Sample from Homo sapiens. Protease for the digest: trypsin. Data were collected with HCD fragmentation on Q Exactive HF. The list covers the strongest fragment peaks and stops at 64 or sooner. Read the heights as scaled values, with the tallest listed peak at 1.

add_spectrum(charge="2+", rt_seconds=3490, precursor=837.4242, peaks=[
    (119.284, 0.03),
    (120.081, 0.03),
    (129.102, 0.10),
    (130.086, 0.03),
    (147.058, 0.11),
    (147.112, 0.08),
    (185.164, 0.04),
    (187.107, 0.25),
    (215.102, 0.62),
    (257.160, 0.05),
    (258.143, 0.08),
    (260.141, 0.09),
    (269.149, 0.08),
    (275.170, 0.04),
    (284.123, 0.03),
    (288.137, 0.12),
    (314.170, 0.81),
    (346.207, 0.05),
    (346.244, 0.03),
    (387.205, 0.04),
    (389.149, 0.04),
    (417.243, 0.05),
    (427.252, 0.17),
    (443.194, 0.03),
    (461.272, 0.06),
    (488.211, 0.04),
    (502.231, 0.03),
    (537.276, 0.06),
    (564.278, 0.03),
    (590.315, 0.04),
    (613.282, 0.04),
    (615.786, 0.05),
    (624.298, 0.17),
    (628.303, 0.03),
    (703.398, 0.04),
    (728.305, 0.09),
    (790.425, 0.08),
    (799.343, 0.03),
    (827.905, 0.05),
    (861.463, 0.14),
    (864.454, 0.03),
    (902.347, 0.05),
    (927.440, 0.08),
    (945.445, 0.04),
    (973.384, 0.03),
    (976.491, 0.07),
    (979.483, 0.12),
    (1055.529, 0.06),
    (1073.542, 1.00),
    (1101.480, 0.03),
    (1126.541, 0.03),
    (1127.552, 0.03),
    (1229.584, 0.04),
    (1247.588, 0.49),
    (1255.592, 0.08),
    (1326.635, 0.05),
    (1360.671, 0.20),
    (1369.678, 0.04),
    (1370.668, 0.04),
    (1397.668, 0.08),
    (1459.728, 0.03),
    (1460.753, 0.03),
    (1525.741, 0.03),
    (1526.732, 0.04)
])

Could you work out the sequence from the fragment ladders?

A precursor at m/z 837.4242 with charge 2+ means a neutral mass of 1672.834 Da.

From a start of water plus a proton (19.018), the y ions read from the C-terminal end:
y1 147.112: +128.094 = K
y3 346.244: +199.132 = maybe A + K; order not shown
y4 461.272: +115.028 = D
y5 590.315: +129.043 = E
y6 703.398: +113.083 = L/I
y7 790.425: +87.027 = S
y8 861.463: +71.038 = A
y9 976.491: +115.028 = D
y10 1073.542: +97.051 = P
y? 1247.588: +174.046 = maybe A + C, or S + S; order not shown
y? 1360.671: +113.083 = L/I
y? 1459.728: +99.057 = V
From the final y ion to the full peptide (MH+): 214.11 = maybe D + V, or L/I + T; order not shown

b ladder from the N-terminus, baseline proton = 1.007:
b2 215.102: +214.095 = maybe D + V; order not shown
b3 314.170: +99.068 = V
b4 427.252: +113.082 = L/I

From these steps alone: [214.095 Da]VL[174.046 Da]PDASLED[199.132 Da]K. Each L may be isoleucine.

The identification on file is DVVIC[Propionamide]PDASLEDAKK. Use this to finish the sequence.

Gap 214.095 -> DV (214.095)
Gap 174.046 -> C[Propionamide] (174.046)
Gap 199.132 -> AK (199.132)
Whole peptide: calculated 1672.834 Da, measured 1672.834.

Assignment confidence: 90%
Assignments: {"129.102": "y1-H2O", "130.086": "y1-NH3", "147.112": "y1", "187.107": "a2", "215.102": "b2", "260.141": "int. IC[Propionamide]-CO", "284.123": "int. PDA", "288.137": "int. IC[Propionamide]", "314.170": "b3", "346.244": "y3", "387.205": "y7-NH3++", "427.252": "b4", "461.272": "y4", "537.276": "y10++", "590.315": "y5", "613.282": "int. PDASLE", "615.786": "y11-NH3++", "624.298": "y11++", "703.398": "y6", "790.425": "y7", "861.463": "y8", "976.491": "y9", "1055.529": "y10-H2O", "1073.542": "y10", "1229.584": "y11-H2O", "1247.588": "y11", "1360.671": "y12", "1459.728": "y13"}